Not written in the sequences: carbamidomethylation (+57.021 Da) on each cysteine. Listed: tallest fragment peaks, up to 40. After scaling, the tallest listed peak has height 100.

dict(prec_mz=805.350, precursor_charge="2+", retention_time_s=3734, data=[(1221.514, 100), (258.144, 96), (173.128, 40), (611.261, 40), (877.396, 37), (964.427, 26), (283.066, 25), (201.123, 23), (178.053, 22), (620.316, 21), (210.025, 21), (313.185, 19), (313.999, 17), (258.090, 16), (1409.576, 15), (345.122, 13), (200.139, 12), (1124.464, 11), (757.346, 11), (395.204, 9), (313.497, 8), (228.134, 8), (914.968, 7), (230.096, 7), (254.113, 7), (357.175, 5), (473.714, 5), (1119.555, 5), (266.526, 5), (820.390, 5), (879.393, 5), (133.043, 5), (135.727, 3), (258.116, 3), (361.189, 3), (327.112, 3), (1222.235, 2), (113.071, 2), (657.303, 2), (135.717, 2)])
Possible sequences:
#1 TVGMPCSPCPQGRY [very strong, 99%]
PTMs: only the fixed ones; Theoretical neutral mass: 1608.6847 Da; Explained intensity: 70%; Backbone bonds with an ion: 8 of 13; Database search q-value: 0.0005; Organism: Homo sapiens; Order not fixed by the main ion series: T1-V2, P8-C9, P10-Q11, G12-Y14
Interpreted peaks:
* 133.04 = immonium C(cam)
* 173.13 = a2
* 201.12 = b2
* 230.10 = internal PC-CO
* 258.09 = internal PC
* 258.14 = b3
* 327.11 = internal PCS-H2O
* 345.12 = internal PCS
* 395.20 = y3
* 473.71 = y8-H2O++
* 611.26 = y10++
* 620.32 = y5
* 877.40 = y7
* 964.43 = y8
* 1124.46 = y9
* 1221.51 = y10
* 1409.58 = y12

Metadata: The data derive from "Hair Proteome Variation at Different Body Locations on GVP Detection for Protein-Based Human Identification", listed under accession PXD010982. The analysed material came from Homo sapiens. The study examines how the hair proteome varies between body locations (head, arm, pubic) and whether this affects detection of genetically variant peptides used for protein-based human identification. Single one-inch hairs from three individuals, four replicate hairs per body location, were analysed by bottom-up proteomics, including one replicate set prepared by protein/DNA co-extraction. The digestion used trypsin. Fragment spectra were generated by HCD and measured on Q Exactive.